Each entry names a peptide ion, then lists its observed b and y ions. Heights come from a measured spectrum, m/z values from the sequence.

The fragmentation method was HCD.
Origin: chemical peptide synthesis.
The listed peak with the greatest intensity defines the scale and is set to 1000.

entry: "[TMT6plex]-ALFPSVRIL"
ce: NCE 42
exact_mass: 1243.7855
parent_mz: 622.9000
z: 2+
Mz: [132.102, 245.186, 301.207, 401.287, 414.291, 500.811, 561.360, 587.388, 684.440, 745.445, 831.509, 844.513, 944.593]
rel: [40, 80, 610, 30, 780, 420, 1000, 30, 350, 410, 240, 100, 150]
label: ["y1+", "y2+", "b1+", "y3+", "b2+", "b7++", "b3+", "y5+", "y6+", "b5+", "y7+", "b6+", "y8+"]

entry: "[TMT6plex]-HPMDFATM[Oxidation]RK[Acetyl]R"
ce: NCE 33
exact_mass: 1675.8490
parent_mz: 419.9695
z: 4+
Mz: [175.119, 184.118, 232.645, 251.166, 298.165, 345.224, 355.678, 367.229, 410.727, 429.212, 437.550, 464.282, 464.731, 484.261, 541.774, 607.294, 655.821, 710.349]
rel: [70, 120, 90, 10, 20, 30, 150, 1000, 30, 50, 90, 20, 20, 90, 170, 130, 20, 20]
label: ["y1+", "b1++", "b2++", "y3++", "b3++", "y2+", "b4++", "b1+", "y6++", "b5++", "y10+++", "b2+", "b6++", "y7++", "y8++", "y9++", "y10++", "b4+"]

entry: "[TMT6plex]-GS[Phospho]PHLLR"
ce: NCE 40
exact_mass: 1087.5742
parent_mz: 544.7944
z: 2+
Mz: [175.119, 287.192, 288.203, 344.654, 401.197, 401.287, 454.190, 538.346, 635.399, 688.302, 801.386]
rel: [1000, 160, 180, 320, 70, 110, 170, 40, 890, 60, 30]
label: ["y1+", "b1+", "y2+", "b4++", "b5++", "y3+", "b2+", "y4+", "y5+", "b4+", "b5+"]

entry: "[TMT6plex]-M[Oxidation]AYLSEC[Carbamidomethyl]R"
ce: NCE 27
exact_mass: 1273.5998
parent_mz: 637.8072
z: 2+
Mz: [175.119, 335.150, 377.206, 448.243, 464.192, 551.224, 611.306, 664.308, 724.390, 811.422, 827.372, 898.409, 940.465, 1100.495]
rel: [190, 1000, 110, 70, 30, 40, 80, 60, 100, 60, 60, 160, 360, 50]
label: ["y1+", "y2+", "b1+", "b2+", "y3+", "y4+", "b3+", "y5+", "b4+", "b5+", "y6+", "y7+", "b6+", "b7+"]

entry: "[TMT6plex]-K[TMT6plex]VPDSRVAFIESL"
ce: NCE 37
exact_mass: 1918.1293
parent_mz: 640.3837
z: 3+
Mz: [132.102, 219.134, 294.218, 343.752, 449.792, 493.308, 571.358, 587.428, 620.893, 656.411, 686.497, 729.945, 786.487, 851.009, 894.525, 898.576, 1021.568, 1233.647, 1332.716]
rel: [615, 692, 692, 615, 1000, 38, 115, 192, 38, 192, 115, 654, 269, 385, 115, 346, 385, 115, 38]
label: ["y1+", "y2+", "b1++", "b2++", "b4++", "b5++", "b6++", "b1+", "b7++", "b8++", "b2+", "b9++", "b10++", "b11++", "b12++", "b4+", "y9+", "y11+", "y12+"]